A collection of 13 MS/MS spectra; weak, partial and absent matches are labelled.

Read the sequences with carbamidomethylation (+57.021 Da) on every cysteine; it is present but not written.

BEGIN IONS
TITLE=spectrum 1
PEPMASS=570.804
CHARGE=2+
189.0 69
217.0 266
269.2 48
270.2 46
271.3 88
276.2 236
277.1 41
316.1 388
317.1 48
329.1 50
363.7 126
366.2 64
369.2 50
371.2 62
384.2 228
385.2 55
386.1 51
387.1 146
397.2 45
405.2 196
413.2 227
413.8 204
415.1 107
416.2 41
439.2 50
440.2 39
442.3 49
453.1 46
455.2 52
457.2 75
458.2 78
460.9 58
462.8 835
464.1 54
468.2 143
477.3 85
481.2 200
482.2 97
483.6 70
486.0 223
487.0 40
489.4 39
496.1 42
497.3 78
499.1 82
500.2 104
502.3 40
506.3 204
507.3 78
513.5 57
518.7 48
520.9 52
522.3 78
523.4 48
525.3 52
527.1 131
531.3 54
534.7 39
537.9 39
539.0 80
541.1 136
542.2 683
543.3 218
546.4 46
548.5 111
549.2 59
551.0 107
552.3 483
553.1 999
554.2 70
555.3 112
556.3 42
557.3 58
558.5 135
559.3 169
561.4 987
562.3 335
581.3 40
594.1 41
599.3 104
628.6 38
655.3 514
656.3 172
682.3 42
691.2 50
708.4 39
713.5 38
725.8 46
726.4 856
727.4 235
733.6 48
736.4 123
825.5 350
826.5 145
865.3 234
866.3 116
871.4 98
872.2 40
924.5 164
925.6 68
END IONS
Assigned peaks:
* 276.2 = y_2 +TR
* 405.2 = y_3 +E
* 542.2 = y_4 +H
* 655.3 = y_5 +L
* 726.4 = y_6 +A
* 363.7 = y_6 2+
* 825.5 = y_7 +V
* 924.5 = y_8 +V
* 462.8 = y_8 2+
* 217.0 = b_2 +SE
* 316.1 = b_3 +V
* 415.1 = b_4 +V
* 599.3 = b_6 +AL
* 736.4 = b_7 +H
* 865.3 = b_8 +E
* 525.3 = y_4-NH3
* 397.2 = b_4-H2O
* 468.2 = b_5-H2O
* 581.3 = b_6-H2O
* 189.0 = a_2
* 458.2 = a_5
* 387.1 = y_3-H2O or a_4
* 561.4 = precursor-H2O 2+
* 416.2 = b_4 isotope
* 543.3 = y_4 isotope
* 656.3 = y_5 isotope
* 727.4 = y_6 isotope
* 826.5 = y_7 isotope
* 866.3 = b_8 isotope
* 925.6 = y_8 isotope
Proposed sequence: SEVVALHETR
ID confidence: almost certain
Calculated mass: 1139.5935 Da
Matched intensity: 52%
Protein match: Myb-like domain-containing protein (CHLRE_03g144907v5, A0A2K3DV79)
Observed mass: 1139.593 Da

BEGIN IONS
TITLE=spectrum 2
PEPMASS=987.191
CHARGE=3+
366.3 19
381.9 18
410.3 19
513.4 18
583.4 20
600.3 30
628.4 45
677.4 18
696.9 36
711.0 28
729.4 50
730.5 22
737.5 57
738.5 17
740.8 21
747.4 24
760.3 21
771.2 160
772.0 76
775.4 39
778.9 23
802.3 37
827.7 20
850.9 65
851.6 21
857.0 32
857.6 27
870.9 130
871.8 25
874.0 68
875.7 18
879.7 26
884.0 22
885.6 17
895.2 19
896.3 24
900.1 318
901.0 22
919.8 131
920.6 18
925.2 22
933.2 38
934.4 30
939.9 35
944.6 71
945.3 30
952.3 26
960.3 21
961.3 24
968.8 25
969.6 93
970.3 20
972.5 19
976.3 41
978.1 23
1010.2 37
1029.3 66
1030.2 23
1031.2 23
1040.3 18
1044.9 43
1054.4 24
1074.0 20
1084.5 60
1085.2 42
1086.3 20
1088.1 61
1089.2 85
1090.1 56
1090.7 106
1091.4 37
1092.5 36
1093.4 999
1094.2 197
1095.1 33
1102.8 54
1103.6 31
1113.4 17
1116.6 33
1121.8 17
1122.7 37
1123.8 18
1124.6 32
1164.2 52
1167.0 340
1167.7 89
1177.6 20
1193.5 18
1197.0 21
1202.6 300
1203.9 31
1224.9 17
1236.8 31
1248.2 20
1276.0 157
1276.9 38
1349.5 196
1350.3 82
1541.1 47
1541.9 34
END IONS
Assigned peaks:
* 884.0 = y_17 2+
* 919.8 = y_18 2+ +A
* 1093.4 = y_21 2+ +PHI
* 1167.0 = y_22 2+ +F
* 1202.6 = y_23 2+ +A
* 1276.0 = y_24 2+ +F
* 1349.5 = y_25 2+ +F
* 900.1 = y_25 3+
* 628.4 = b_5
* 775.4 = b_6 +F
* 1122.7 = b_9 +PHI
* 1123.8 = b_9 isotope
Proposed sequence: YVFFAFPHIAINSEGEVGAISRPGRPK
ID confidence: almost certain
Calculated mass: 2958.5504 Da
Matched intensity: 43%
Protein match: Low-CO2 inducible protein LCIC (LciC, Q75NZ1)
Observed mass: 2958.551 Da

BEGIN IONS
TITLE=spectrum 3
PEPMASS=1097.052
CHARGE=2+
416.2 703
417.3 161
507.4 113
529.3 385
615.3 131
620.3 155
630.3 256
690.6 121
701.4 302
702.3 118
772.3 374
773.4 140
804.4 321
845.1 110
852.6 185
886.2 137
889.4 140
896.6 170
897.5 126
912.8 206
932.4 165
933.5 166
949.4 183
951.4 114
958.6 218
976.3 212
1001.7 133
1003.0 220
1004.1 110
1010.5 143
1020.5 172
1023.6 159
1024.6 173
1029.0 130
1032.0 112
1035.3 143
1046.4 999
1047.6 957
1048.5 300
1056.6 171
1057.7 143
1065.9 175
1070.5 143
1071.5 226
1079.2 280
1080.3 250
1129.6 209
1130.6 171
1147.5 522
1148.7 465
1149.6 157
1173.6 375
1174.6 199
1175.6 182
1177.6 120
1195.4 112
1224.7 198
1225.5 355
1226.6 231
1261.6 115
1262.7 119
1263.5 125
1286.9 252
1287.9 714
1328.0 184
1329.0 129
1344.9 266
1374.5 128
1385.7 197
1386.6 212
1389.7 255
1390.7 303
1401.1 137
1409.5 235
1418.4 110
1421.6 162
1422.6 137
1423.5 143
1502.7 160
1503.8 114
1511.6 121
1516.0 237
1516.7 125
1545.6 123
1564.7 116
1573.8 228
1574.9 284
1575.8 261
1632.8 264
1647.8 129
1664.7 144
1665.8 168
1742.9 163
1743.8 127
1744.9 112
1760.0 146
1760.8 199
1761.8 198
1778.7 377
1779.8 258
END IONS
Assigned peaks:
* 852.6 = y_8
* 949.4 = y_9 +P
* 1046.4 = y_10 +P
* 1261.6 = y_12 +SQ
* 1389.7 = y_13 +Q
* 1502.7 = y_14 +I
* 1573.8 = y_15 +A
* 507.4 = b_6
* 620.3 = b_7 +I
* 804.4 = b_9 +AI
* 932.4 = b_10 +Q
* 1147.5 = b_12 +SQ
* 1129.6 = b_12-H2O
* 1148.7 = b_12 isotope
* 1503.8 = y_14 isotope
Proposed sequence: GGGPTHIAIQSQPPGSVEGTFR
ID confidence: almost certain
Calculated mass: 2192.0974 Da
Matched intensity: 19%
Observed mass: 2192.089 Da

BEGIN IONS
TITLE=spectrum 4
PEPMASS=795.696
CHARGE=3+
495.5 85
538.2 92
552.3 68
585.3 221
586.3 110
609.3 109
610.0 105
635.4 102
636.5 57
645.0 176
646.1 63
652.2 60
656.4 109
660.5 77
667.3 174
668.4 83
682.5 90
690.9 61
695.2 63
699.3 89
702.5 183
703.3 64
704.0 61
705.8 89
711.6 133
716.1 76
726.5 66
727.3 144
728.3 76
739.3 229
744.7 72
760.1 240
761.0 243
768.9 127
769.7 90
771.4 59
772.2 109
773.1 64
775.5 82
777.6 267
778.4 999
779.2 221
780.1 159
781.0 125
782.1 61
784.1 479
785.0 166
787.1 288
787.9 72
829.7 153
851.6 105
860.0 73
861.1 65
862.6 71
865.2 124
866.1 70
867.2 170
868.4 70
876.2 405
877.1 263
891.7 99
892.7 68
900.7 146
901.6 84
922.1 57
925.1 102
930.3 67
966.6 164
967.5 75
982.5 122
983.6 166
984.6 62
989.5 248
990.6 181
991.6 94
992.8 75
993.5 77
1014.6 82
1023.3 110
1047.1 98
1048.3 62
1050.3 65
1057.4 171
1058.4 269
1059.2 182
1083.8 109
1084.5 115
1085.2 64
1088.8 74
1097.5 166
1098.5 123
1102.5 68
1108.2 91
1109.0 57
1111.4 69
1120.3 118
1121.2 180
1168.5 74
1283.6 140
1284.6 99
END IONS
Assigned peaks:
* 538.2 = y_4
* 667.3 = y_5 +E
* 867.2 = y_7 +SL
* 982.5 = y_8 +D
* 1097.5 = y_9 +D
* 1168.5 = y_10 +A
* 1283.6 = y_11 +D
* 989.5 = b_9
* 495.5 = b_9 2+
* 1102.5 = b_10 +I
* 609.3 = b_11 2+ +D
* 645.0 = b_12 2+ +A
* 702.5 = b_13 2+ +D
* 760.1 = b_14 2+ +D
* 860.0 = b_16 2+ +SL
* 668.4 = y_5 isotope
* 868.4 = y_7 isotope
* 990.6 = b_9 isotope
* 1098.5 = y_9 isotope
* 1284.6 = y_11 isotope
Proposed sequence: M(ox)AGEIKDEVIDADDSLEEDFK
ID confidence: almost certain
Calculated mass: 2384.0577 Da
Matched intensity: 20%
Protein match: ATP synthase subunit beta, mitochondrial (ATP2, P38482)
Observed mass: 2384.066 Da

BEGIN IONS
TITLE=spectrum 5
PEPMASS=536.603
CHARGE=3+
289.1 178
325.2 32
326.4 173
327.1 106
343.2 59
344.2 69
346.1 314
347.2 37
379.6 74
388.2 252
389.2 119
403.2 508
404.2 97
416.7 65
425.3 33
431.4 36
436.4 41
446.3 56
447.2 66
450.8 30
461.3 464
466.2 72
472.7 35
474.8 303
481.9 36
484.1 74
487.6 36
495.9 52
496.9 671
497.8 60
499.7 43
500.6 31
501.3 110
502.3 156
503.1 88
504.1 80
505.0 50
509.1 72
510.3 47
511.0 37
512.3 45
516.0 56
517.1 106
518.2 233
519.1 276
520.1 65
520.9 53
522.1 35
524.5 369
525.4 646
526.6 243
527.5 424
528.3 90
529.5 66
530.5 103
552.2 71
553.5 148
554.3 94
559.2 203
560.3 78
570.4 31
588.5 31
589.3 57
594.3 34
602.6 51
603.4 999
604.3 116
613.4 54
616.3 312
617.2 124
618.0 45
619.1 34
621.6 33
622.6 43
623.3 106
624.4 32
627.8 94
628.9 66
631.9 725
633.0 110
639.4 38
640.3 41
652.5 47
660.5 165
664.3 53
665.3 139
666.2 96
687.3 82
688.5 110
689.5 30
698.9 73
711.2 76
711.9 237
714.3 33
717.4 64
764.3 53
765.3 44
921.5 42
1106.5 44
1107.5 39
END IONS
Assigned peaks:
* 289.1 = y_3 +GGR
* 346.1 = y_4 +G
* 403.2 = y_5 +G
* 502.3 = y_6 +V
* 559.2 = y_7 +G
* 616.3 = y_8 +G
* 687.3 = y_9 +A
* 344.2 = y_9 2+
* 379.6 = y_10 2+ +A
* 921.5 = b_8
* 461.3 = b_8 2+
* 496.9 = b_9 2+ +A
* 525.4 = b_10 2+ +G
* 1106.5 = b_11 +G
* 603.4 = b_12 2+ +V
* 631.9 = b_13 2+ +G
* 660.5 = b_14 2+ +G
* 717.4 = b_16 2+ +GG
* 530.5 = precursor-H2O 3+
* 404.2 = y_5 isotope
* 560.3 = y_7 isotope
* 617.2 = y_8 isotope
* 1107.5 = b_11 isotope
Proposed sequence: HTYAYTLAAGGVGGGGR
ID confidence: almost certain
Calculated mass: 1606.7852 Da
Matched intensity: 48%
Protein match: Uncharacterized protein (CHLRE_07g324000v5, A0A2K3DJ82)
Observed mass: 1606.787 Da

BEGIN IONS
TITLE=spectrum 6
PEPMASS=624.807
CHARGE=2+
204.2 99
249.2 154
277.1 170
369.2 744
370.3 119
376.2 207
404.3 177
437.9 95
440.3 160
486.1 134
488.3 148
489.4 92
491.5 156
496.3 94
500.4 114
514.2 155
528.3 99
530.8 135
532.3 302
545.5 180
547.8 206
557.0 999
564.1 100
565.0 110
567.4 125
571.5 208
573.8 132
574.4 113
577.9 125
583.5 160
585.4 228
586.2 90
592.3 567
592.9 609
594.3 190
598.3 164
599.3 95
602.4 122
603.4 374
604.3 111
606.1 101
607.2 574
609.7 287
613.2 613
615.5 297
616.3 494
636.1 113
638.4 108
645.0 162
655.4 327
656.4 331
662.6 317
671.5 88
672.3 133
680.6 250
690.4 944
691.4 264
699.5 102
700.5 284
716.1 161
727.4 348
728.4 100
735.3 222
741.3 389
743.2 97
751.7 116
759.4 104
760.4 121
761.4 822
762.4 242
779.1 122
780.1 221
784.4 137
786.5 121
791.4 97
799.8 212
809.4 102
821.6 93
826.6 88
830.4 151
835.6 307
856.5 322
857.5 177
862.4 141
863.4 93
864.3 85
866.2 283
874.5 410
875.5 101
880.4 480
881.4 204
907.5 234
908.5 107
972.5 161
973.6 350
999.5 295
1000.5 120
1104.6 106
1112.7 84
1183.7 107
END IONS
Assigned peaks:
* 369.2 = y_3 +PPR
* 440.3 = y_4 +A
* 598.3 = y_6 +SA
* 655.4 = y_7 +G
* 786.5 = y_8 +M
* 972.5 = y_10 +DA
* 277.1 = b_2 +YL
* 594.3 = b_5 +DAM
* 809.4 = b_8 +GSA
* 880.4 = b_9 +A
* 791.4 = b_8-H2O
* 862.4 = b_9-H2O
* 249.2 = a_2
* 370.3 = y_3 isotope
* 863.4 = b_9-H2O isotope
* 881.4 = b_9 isotope
Proposed sequence: YLDAMGSAAPPR
ID confidence: highly likely
Calculated mass: 1247.5969 Da
Matched intensity: 15%
Protein match: UDP-glucose:glycoprotein glucosyltransferase (CHLRE_05g233303v5, A0A2K3DRT8)
Observed mass: 1247.599 Da

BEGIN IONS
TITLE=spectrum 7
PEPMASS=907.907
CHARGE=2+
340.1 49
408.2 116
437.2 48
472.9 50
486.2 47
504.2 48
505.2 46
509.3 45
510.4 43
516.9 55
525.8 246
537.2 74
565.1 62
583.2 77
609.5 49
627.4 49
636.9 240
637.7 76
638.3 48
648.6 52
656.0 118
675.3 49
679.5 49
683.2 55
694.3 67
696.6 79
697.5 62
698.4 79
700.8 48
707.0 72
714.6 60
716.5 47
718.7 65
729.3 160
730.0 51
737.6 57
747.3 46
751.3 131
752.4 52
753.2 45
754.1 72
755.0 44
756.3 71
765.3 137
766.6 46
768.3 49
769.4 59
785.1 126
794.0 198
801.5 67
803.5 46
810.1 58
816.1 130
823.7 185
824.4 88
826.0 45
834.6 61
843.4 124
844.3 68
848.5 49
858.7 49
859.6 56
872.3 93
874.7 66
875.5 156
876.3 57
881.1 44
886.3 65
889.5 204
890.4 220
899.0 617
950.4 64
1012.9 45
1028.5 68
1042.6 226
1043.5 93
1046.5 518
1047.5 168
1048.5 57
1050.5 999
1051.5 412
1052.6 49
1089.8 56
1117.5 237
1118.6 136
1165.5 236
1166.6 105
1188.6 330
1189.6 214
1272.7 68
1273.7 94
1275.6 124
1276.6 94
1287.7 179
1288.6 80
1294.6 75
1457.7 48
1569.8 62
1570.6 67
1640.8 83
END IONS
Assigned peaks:
* 437.2 = y_3 +FDR
* 694.3 = y_5 +EK
* 751.3 = y_6 +G
* 1050.5 = y_9 +PTT
* 525.8 = y_9 2+
* 1165.5 = y_10 +D
* 1294.6 = y_11 +E
* 1457.7 = y_12 +Y
* 729.3 = y_12 2+
* 794.0 = y_13 2+ +E
* 843.4 = y_14 2+ +V
* 765.3 = b_6
* 1640.8 = b_14
* 340.1 = b_3-H2O
* 747.3 = b_6-H2O
* 1046.5 = b_9-H2O
* 899.0 = precursor-H2O 2+
* 752.4 = y_6 isotope
* 1047.5 = b_9-H2O isotope
* 1051.5 = y_9 isotope
* 1166.6 = y_10 isotope
Proposed sequence: EVEYEDPTTGEKFDR
ID confidence: almost certain
Calculated mass: 1813.8006 Da
Matched intensity: 40%
Protein match: Uncharacterized protein (CHLRE_10g423800v5, A8ICD8)
Observed mass: 1813.799 Da

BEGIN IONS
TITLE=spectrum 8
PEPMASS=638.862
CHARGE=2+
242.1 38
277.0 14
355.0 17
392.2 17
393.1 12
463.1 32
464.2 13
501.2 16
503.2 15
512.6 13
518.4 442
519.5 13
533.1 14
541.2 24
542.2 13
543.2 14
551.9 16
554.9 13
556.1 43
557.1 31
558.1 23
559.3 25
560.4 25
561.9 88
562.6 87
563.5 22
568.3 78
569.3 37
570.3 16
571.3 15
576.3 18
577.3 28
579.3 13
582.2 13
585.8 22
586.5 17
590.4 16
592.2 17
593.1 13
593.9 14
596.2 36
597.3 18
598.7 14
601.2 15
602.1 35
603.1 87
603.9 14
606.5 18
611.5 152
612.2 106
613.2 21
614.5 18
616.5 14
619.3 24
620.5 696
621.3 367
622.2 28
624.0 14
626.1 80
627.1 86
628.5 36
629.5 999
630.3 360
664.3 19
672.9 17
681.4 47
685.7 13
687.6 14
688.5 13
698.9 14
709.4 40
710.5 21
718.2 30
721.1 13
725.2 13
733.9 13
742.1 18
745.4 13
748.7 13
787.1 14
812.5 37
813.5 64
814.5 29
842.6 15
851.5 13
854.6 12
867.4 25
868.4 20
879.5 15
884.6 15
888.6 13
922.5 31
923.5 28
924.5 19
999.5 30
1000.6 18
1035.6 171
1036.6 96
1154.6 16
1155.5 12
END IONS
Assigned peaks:
* 867.4 = y_7
* 1035.6 = y_9 +PA
* 518.4 = y_9 2+
* 242.1 = b_2 +LQ
* 596.2 = b_5 +PAW
* 709.4 = b_6 +L
* 629.5 = precursor-H2O 2+
* 597.3 = b_5 isotope
* 710.5 = b_6 isotope
* 1036.6 = y_9 isotope
Proposed sequence: LQPAWLPAQPR
ID confidence: highly likely
Calculated mass: 1275.7088 Da
Matched intensity: 33%
Protein match: Non-specific serine/threonine protein kinase (CHLRE_02g088750v5, A0A2K3E138)
Observed mass: 1275.709 Da

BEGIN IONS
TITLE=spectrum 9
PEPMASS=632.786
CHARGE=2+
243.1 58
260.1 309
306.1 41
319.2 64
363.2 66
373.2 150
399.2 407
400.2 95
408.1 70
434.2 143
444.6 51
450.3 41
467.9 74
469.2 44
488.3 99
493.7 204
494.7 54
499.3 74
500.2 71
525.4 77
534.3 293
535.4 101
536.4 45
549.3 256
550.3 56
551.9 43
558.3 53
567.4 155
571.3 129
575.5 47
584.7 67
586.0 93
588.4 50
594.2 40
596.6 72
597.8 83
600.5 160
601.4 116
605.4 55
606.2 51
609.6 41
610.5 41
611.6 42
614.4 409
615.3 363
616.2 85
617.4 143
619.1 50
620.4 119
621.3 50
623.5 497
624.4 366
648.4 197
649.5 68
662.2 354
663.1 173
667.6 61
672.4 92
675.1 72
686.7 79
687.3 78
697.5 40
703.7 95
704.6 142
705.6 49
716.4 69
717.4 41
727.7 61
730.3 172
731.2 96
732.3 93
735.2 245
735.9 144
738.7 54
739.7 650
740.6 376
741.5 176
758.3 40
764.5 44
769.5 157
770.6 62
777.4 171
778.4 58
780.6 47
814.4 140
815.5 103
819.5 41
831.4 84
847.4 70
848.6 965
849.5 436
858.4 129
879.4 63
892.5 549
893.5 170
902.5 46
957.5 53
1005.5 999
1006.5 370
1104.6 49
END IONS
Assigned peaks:
* 306.1 = y_2 +MR
* 363.2 = y_3 +G
* 434.2 = y_4 +A
* 549.3 = y_5 +D
* 648.4 = y_6 +V
* 777.4 = y_7 +E
* 892.5 = y_8 +D
* 1005.5 = y_9 +L
* 567.4 = y_10 2+ +Q
* 260.1 = b_2 +MQ
* 373.2 = b_3 +L
* 488.3 = b_4 +D
* 617.4 = b_5 +E
* 716.4 = b_6 +V
* 831.4 = b_7 +D
* 902.5 = b_8 +A
* 243.1 = b_2-NH3
* 814.4 = b_7-NH3
* 623.5 = precursor-H2O 2+
* 550.3 = y_5 isotope
* 649.5 = y_6 isotope
* 717.4 = b_6 isotope
* 778.4 = y_7 isotope
* 893.5 = y_8 isotope
* 1006.5 = y_9 isotope
Proposed sequence: MQLDEVDAGMR
ID confidence: almost certain
Calculated mass: 1263.5588 Da
Matched intensity: 33%
Protein match: Uncharacterized protein (CHLRE_06g280050v5, A0A2K3DPK1)
Observed mass: 1263.557 Da

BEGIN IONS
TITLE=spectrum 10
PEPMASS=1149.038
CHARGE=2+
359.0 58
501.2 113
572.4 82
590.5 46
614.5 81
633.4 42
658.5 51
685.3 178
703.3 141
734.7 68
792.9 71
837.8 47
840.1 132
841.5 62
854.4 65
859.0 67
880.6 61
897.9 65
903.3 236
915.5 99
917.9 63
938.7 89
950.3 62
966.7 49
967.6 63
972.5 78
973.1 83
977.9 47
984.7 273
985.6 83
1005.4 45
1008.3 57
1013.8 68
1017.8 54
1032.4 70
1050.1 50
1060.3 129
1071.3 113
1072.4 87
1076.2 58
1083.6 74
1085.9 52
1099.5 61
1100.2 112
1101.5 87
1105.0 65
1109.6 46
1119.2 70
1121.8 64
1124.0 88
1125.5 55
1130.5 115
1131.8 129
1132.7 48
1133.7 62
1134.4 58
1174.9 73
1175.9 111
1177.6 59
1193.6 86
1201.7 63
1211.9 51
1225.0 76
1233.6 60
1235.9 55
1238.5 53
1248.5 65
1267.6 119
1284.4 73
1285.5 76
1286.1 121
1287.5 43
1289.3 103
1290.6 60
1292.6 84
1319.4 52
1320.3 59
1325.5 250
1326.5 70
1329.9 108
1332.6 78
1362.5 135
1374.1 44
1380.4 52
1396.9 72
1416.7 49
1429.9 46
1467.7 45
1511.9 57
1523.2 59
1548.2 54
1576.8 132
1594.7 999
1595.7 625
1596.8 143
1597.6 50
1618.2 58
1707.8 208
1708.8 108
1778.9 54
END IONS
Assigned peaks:
* 1238.5 = y_14
* 1325.5 = y_15 +S
* 1594.7 = y_18 +PTA
* 1707.8 = y_19 +I
* 854.4 = y_19 2+
* 1778.9 = y_20 +A
* 590.5 = b_7
* 703.3 = b_8 +I
* 972.5 = b_11 +PTA
* 1576.8 = y_18-H2O
* 501.2 = b_6-H2O
* 572.4 = b_7-H2O
* 685.3 = b_8-H2O
* 1326.5 = y_15 isotope
* 1595.7 = y_18 isotope
* 1708.8 = y_19 isotope
Proposed sequence: ASFAAAAIPTASSPTSGSSGGGSSDR
ID confidence: about even
Observed mass: 2296.061 Da

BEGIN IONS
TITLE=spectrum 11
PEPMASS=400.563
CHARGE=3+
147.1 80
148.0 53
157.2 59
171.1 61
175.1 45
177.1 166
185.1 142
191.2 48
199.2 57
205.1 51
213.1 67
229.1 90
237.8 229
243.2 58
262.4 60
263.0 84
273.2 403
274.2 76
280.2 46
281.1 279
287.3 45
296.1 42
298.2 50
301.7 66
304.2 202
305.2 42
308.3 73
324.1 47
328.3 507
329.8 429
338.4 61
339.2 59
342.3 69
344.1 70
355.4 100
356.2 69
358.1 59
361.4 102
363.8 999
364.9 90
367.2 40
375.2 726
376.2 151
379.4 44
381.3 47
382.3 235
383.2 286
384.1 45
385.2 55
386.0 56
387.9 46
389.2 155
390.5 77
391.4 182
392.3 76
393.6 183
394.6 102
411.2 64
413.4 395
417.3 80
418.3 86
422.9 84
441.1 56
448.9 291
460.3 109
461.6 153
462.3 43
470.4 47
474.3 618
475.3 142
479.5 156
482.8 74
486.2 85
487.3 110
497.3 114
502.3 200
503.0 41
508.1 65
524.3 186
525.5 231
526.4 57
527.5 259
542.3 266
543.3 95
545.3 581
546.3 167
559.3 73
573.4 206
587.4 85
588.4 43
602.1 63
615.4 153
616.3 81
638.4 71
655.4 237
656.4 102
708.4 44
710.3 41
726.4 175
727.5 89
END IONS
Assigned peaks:
* 175.1 = y_1 +R
* 304.2 = y_2 +E
* 375.2 = y_3 +A
* 474.3 = y_4 +V
* 237.8 = y_4 2+
* 545.3 = y_5 +A
* 273.2 = y_5 2+
* 329.8 = y_6 2+ +I
* 422.9 = y_8 2+ +SV
* 479.5 = y_9 2+ +I
* 243.2 = b_3 +NGA
* 542.3 = b_6 +ISV
* 655.4 = b_7 +I
* 328.3 = b_7 2+
* 726.4 = b_8 +A
* 363.8 = b_8 2+
* 413.4 = b_9 2+ +V
* 448.9 = b_10 2+ +A
* 524.3 = b_6-H2O
* 376.2 = y_3 isotope
* 475.3 = y_4 isotope
* 546.3 = y_5 isotope
* 656.4 = b_7 isotope
* 727.5 = b_8 isotope
Proposed sequence: NGAISVIAVAER
ID confidence: almost certain
Calculated mass: 1198.6670 Da
Matched intensity: 51%
Observed mass: 1198.667 Da

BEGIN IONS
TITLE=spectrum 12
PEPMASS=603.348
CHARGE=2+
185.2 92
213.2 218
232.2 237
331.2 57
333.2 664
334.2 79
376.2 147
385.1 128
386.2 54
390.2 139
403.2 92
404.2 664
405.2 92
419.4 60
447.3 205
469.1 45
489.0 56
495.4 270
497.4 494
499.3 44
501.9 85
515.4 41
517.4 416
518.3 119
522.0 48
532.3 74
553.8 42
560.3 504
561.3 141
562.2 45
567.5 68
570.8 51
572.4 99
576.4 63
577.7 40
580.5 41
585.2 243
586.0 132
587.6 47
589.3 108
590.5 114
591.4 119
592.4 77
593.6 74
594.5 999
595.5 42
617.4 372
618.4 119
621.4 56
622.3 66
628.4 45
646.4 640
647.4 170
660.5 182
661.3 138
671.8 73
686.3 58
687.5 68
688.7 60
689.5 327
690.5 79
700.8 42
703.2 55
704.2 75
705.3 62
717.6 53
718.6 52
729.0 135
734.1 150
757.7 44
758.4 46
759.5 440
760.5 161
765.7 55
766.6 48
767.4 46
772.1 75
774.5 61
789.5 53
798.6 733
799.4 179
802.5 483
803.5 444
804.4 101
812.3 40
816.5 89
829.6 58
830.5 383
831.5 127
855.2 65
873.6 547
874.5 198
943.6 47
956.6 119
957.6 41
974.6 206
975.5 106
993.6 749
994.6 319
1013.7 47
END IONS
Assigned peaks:
* 232.2 = y_2 +GR
* 333.2 = y_3 +T
* 404.2 = y_4 +A
* 517.4 = y_5 +L
* 646.4 = y_6 +E
* 759.5 = y_7 +L
* 830.5 = y_8 +A
* 993.6 = y_9 +Y
* 497.4 = y_9 2+
* 553.8 = y_10 2+ +L
* 213.2 = b_2 +VL
* 376.2 = b_3 +Y
* 447.3 = b_4 +A
* 560.3 = b_5 +L
* 689.5 = b_6 +E
* 802.5 = b_7 +L
* 873.6 = b_8 +A
* 974.6 = b_9 +T
* 499.3 = y_5-H2O
* 628.4 = y_6-H2O
* 956.6 = b_9-H2O
* 1013.7 = b_10-H2O
* 185.2 = a_2
* 419.4 = a_4
* 774.5 = a_7
* 594.5 = precursor-H2O 2+
* 405.2 = y_4 isotope
* 518.3 = y_5 isotope
* 561.3 = b_5 isotope
* 647.4 = y_6 isotope
* 690.5 = b_6 isotope
* 760.5 = y_7 isotope
* 831.5 = y_8 isotope
* 874.5 = b_8 isotope
* 957.6 = b_9-H2O isotope
* 994.6 = y_9 isotope
Proposed sequence: VLYALELATGR
ID confidence: almost certain
Calculated mass: 1204.6816 Da
Matched intensity: 61%
Protein match: Pyrrolo-quinoline quinone repeat domain-containing protein (CHLRE_12g547302v5, A0A2K3D718)
Observed mass: 1204.681 Da

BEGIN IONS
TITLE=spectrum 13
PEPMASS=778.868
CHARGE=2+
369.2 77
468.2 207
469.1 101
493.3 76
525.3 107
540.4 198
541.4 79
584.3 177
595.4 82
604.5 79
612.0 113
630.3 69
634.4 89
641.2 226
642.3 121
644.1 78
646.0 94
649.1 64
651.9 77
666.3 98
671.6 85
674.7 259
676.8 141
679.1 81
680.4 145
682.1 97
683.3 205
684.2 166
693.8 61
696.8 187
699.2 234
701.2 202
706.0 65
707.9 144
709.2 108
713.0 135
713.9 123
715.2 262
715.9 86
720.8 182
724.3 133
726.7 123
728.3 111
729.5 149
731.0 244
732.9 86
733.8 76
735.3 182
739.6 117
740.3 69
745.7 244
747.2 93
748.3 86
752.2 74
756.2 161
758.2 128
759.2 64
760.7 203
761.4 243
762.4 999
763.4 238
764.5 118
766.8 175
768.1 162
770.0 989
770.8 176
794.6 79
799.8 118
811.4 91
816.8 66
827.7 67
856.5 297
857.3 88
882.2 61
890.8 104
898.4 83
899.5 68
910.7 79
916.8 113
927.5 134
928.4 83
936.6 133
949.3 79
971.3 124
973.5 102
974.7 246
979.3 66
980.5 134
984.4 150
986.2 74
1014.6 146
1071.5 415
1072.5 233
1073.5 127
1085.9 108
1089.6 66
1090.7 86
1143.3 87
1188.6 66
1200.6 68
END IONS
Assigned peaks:
* 584.3 = y_6
* 641.2 = y_7 +G
* 728.3 = y_8 +S
* 856.5 = y_10 +GA
* 927.5 = y_11 +A
* 1014.6 = y_12 +S
* 1071.5 = y_13 +G
* 630.3 = b_9
* 701.2 = b_10 +A
* 973.5 = b_14
* 468.2 = b_7-H2O
* 525.3 = b_8-H2O
* 683.3 = b_10-H2O
* 740.3 = b_11-H2O
* 811.4 = b_12-H2O
* 898.4 = b_13-H2O
* 770.0 = precursor-H2O 2+
* 642.3 = y_7 isotope
* 857.3 = y_10 isotope
* 928.4 = y_11 isotope
* 1072.5 = y_13 isotope
Proposed sequence: GAASGAAGSAGASGPPDGAK
ID confidence: almost certain
Calculated mass: 1555.7227 Da
Matched intensity: 28%
Protein match: Translation initiation factor eIF2B subunit delta (CHLRE_12g558650v5, A0A2K3D5N4)
Observed mass: 1555.721 Da

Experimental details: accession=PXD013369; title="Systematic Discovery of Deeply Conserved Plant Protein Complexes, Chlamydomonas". In terms of species, the sample is from Chlamydomonas reinhardtii. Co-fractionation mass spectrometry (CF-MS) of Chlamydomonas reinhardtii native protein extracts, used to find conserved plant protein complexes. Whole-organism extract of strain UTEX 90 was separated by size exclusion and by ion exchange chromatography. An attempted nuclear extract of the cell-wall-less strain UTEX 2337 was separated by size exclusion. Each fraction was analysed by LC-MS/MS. Native lysis (liquid N2 grinding, freeze-thaw, NP40 buffer, sonication) or CelLytic PN nuclear extraction; SEC (BioSep-SEC-s4000) or mixed-bed ion exchange (PolyWAX-PolyWAX-PolyCAT); trypsin digestion (SP3 or in solution); C18 desalting; 75 min topspeed CID LC-MS/MS on Orbitrap Fusion or Fusion Lumos. Digestion protease: trypsin. Low-resolution MS/MS; allow 0.5 m/z on fragment masses.